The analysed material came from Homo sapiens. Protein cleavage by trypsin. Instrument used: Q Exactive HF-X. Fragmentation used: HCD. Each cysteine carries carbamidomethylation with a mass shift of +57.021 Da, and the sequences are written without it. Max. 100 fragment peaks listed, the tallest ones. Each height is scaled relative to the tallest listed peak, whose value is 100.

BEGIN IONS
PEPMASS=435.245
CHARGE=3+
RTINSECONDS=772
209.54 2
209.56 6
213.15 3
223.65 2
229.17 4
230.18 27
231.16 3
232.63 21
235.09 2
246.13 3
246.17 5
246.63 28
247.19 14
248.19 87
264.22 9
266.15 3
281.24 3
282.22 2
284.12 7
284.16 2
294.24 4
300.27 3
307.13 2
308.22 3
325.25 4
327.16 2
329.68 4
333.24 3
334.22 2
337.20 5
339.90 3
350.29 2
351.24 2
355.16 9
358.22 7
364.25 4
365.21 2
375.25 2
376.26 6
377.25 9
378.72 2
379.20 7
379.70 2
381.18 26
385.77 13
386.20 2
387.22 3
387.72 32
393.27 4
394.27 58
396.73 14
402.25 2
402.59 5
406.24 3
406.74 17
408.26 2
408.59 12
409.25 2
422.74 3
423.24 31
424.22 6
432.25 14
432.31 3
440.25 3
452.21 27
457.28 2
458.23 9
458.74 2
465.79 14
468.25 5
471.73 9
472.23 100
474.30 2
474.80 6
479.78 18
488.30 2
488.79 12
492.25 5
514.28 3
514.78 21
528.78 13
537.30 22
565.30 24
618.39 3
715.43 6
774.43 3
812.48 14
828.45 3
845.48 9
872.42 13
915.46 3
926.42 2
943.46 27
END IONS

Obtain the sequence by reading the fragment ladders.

The precursor at m/z 435.245 with charge 3+ has a neutral mass of 1302.713 Da.

y-ion ladder, read starting at the C-terminus, from H2O plus a proton (19.018):
y ion 248.19: +229.17 = residues not identified by this step
y ion 432.31: +184.12 = possibly A + L/I
y ion 618.39: +186.08 = possibly W, or A + D, or E + G
y ion 715.43: +97.04 = P
y ion 812.48: +97.05 = P
How far from the last y ion to MH+? 491.24 = residues not identified by this step

b ladder (N-terminus first), start = proton (1.007):
b ion 325.25: +324.24 = residues not identified by this step
b ion 492.25: +167.00 = S(+79.97)
b ion 872.42: +380.17 = residues not identified by this step
b ion 943.46: +71.04 = A
From the final b ion to the full peptide (MH+, water subtracted): 342.25 = residues not identified by this step

The complement of y 248.19 lies 113.08 from b 943.46: L/I

Partial sequence: [gap 324.24]S[Phospho]PP[gap 186.08]AL[gap 229.17]. Any L could be I.

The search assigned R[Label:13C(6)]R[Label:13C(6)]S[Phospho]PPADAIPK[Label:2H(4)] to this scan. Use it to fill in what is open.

R[Label:13C(6)]R[Label:13C(6)] accounts for the 324.24 gap (calc. 324.242).
AD accounts for the 186.08 gap (calc. 186.064).
PK[Label:2H(4)] accounts for the 229.17 gap (calc. 229.173).
The peptide's calculated mass is 1302.715 Da.

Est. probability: 99%
Identified fragments: {"y2-H2O": 230.18, "y2-NH3": 231.16, "b4-H3PO4(2+)": 246.17, "b3(2+)": 246.63, "y2": 248.19, "int. PPA": 266.15, "int. PAD": 284.12, "b2-NH3": 308.22, "b2": 325.25, "y9(3+)": 327.16, "int. PADA": 355.16, "y7(2+)": 358.22, "b6(2+)": 379.20, "int. PPAD": 381.18, "b7-H3PO4(2+)": 387.72, "b3-H3PO4": 394.27, "prec-H3PO4(3+)": 402.59, "y8(2+)": 406.74, "b8-H3PO4(2+)": 423.24, "y4": 432.31, "int. PPADA": 452.21, "int. PADAI": 468.25, "b8(2+)": 472.23, "b9-H3PO4(2+)": 479.78, "b3": 492.25, "b9(2+)": 528.78, "int. PPADAI": 565.30, "y6": 618.39, "y7": 715.43, "b7-H3PO4": 774.43, "y8": 812.48, "b8-H3PO4": 845.48, "b7": 872.42, "a8": 915.46, "b8-NH3": 926.42, "b8": 943.46}